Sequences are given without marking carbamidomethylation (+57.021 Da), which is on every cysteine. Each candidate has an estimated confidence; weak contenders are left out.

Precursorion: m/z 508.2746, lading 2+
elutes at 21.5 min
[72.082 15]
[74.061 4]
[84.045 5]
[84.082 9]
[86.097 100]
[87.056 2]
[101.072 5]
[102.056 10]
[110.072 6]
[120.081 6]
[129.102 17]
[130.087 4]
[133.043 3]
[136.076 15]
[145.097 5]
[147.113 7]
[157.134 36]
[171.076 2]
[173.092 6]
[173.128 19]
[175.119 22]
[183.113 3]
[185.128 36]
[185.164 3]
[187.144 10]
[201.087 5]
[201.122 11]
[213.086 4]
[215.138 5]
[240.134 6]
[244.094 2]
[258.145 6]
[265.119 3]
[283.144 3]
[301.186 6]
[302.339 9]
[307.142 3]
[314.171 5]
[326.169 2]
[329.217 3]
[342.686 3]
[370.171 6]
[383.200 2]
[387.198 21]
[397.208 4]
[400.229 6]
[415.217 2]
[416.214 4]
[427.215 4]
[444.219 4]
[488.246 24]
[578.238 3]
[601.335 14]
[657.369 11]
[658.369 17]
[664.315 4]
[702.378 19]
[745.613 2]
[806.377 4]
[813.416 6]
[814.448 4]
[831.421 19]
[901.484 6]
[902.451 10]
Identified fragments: y1 = 175.119; y3 = 387.198; y4 = 488.246; y5 = 601.335; y6 = 702.378; y7 = 831.421; y7²⁺ = 416.214; y8 = 902.451; b2 = 185.128; b3 = 314.171; b4 = 415.217; y3-NH3 = 370.171; y6-H2O²⁺ = 342.686; y7-H2O = 813.416; b4-H2O = 397.208; a2 = 157.134; int(AE-CO) = 173.092; int(TL-CO) = 187.144; int(AE) = 201.087; int(PD) = 213.086; int(TL) = 215.138; int(LTPD) = 427.215; T immonium = 74.061; E-H2O immonium = 84.045; L/I immonium = 86.097; E immonium = 102.056
First choice: LAETLTPDR [confident, 99%]
Modifications: none
Molecular formula: C43H74N12O16
Theoretical neutral mass: 1014.5346 Da
Precursor mass error: +0.1 ppm
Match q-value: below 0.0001
Order not fixed by the main ion series: P7-D8

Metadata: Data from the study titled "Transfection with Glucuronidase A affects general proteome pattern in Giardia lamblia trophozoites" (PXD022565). Source species: Giardia duodenalis assemblage B. Sample details: strain: WBC6; material: trophozoites; genotype: wild type (untransfected); medium: modified TYI-S-33. Cleavage enzyme: trypsin. Acquisition details: instrument Q Exactive HF, fragmentation HCD.